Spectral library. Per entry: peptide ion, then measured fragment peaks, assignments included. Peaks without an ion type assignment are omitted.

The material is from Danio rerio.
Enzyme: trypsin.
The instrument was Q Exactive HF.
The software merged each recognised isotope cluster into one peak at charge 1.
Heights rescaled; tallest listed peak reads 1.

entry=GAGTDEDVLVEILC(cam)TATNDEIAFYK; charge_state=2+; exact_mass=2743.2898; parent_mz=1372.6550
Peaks
310.178	0.248 (y2);
457.240	0.131 (y3);
528.286	0.310 (y4);
628.213	0.209 (b7-18);
646.225	0.219 (b7);
727.289	0.333 (b8-18);
745.296	0.214 (b8);
770.414	0.106 (y6);
840.373	0.115 (b9-18);
858.392	0.378 (b9);
885.427	0.111 (y7);
939.443	0.115 (b10-18);
957.450	0.267 (b10);
999.477	0.098 (y8);
1086.503	0.162 (b11);
1100.516	0.504 (y9);
1171.551	0.234 (y10);
1272.615	0.411 (y11);
1432.645	0.907 (y12);
1545.723	0.920 (y13);
1658.796	0.674 (y14);
1787.838	1.000 (y15);
1886.918	0.551 (y16);
1999.983	0.484 (y17)
END
Posterior probability: 0.99

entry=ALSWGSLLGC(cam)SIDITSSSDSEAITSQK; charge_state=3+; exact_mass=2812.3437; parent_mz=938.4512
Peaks
201.124	0.201 (int. LS);
229.119	0.116 (int. ID);
244.166	0.330 (a3);
258.145	0.109 (y2-17);
272.161	0.099 (b3);
316.150	0.070 (int. SID);
362.204	0.386 (y3);
440.230	0.080 (b4-18);
463.251	0.909 (y4);
576.340	0.243 (y5);
584.283	0.195 (b6-18);
647.377	0.355 (y6);
697.368	0.389 (b7-18);
715.376	0.228 (b7);
776.419	0.187 (y7);
810.449	0.208 (b8-18);
828.465	0.204 (b8);
863.447	0.452 (y8);
978.476	0.655 (y9);
1027.507	0.101 (b10-18);
1045.507	0.073 (b10);
1047.503	0.197 (y10-18);
1065.507	0.857 (y10);
1114.526	0.121 (b11-18);
1134.524	0.137 (y11-18);
1152.542	0.817 (y11);
1221.560	0.140 (y12-18);
1239.570	0.952 (y12);
1322.613	0.147 (y13-18);
1340.623	1.000 (y13);
1360.662	0.412 (b13);
1362.656	0.084 (y26-18^2);
1453.690	0.142 (y14);
1568.738	0.125 (y15)
END
Posterior probability: 0.99

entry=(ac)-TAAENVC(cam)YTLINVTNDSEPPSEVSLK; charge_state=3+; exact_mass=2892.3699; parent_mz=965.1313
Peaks
201.087	0.049 (int. AE);
201.124	0.021 (int. VT);
215.103	0.046 (b2);
215.139	0.061 (y4-17^2);
216.099	0.109 (int. TN);
228.135	0.035 (int. IN);
244.093	0.037 (int. EN);
258.145	0.040 (a3);
260.197	0.033 (y2);
286.140	0.183 (b3);
315.130	0.017 (int. AEN);
347.229	0.049 (y3);
411.188	0.025 (int. SEPP);
415.183	0.121 (b4);
446.296	0.023 (y4);
529.228	0.077 (b5);
628.293	0.281 (b6);
759.419	0.054 (y7);
856.480	1.000 (y8);
1034.441	0.017 (b9-18);
1072.542	0.127 (y10);
1169.577	0.023 (y11-18);
1187.575	0.065 (y11);
1301.623	0.062 (y12);
1331.638	0.029 (y24-17^2);
1385.655	0.048 (y13-17);
1402.673	0.226 (y13);
1615.767	0.054 (y15)
END
Posterior probability: 0.99

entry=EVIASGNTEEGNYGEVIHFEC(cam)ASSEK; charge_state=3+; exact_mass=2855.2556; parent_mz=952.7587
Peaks
201.124	0.631 (a2);
211.108	0.162 (b2-18);
216.099	0.042 (int. NT);
229.119	0.767 (b2);
258.145	0.037 (y2-18);
272.161	0.058 (int. IAS);
324.192	0.438 (b3-18);
342.203	0.381 (b3);
360.148	0.043 (int. SGNT);
363.187	0.075 (y3);
395.229	0.102 (b4-18);
413.239	0.110 (b4);
450.218	0.069 (y4);
482.260	0.030 (b5-18);
521.255	0.048 (y5);
547.732	0.067 (y9^2);
681.291	0.109 (y6);
754.371	0.032 (b8-18);
810.328	0.252 (y7);
913.902	0.175 (y16^2);
957.400	0.451 (y8);
969.426	0.072 (y17-18^2);
1033.943	0.038 (y18-18^2);
1094.458	0.950 (y9);
1150.484	0.164 (y20^2);
1179.016	0.219 (y21^2);
1207.547	0.372 (y10);
1213.517	0.041 (y22-18^2);
1222.530	0.221 (y22^2);
1306.606	0.152 (y11);
1314.587	0.063 (y24^2);
1492.692	0.241 (y13);
1655.726	0.279 (y14);
1826.777	0.063 (y16);
1955.840	0.498 (y17);
2067.861	0.066 (y18-17);
2084.877	0.374 (y18);
2282.948	0.147 (y20-17);
2339.975	0.215 (y21-17);
2426.999	0.345 (y22-17);
2497.036	0.322 (y23-18);
2515.067	1.000 (y23);
2628.138	0.157 (y24)
END
Posterior probability: 0.99

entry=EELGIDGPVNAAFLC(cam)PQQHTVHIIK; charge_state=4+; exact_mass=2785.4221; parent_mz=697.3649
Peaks
231.098	0.106 (a2);
241.082	0.074 (b2-18);
259.092	0.154 (b2);
260.197	0.123 (y2);
311.173	0.060 (int. PVN);
332.197	0.046 (int. AFL);
354.168	0.160 (b3-18);
373.279	0.065 (y3);
411.186	0.162 (b4-18);
421.190	0.061 (int. FLC(cam));
429.199	0.063 (b4);
510.343	0.050 (y4);
524.273	0.048 (b5-18);
542.285	0.104 (b5);
639.308	0.048 (b6-18);
672.349	0.054 (y11-17^2);
714.333	0.184 (b7);
737.402	0.447 (y12^2);
881.977	0.057 (y15^2);
882.463	0.145 (a9);
910.443	0.052 (b9);
1200.689	1.000 (y10);
1360.714	0.350 (y11);
1620.875	0.574 (y13);
1691.911	0.393 (y14);
1876.984	0.232 (y16);
1976.065	0.125 (y17)
END
Posterior probability: 0.99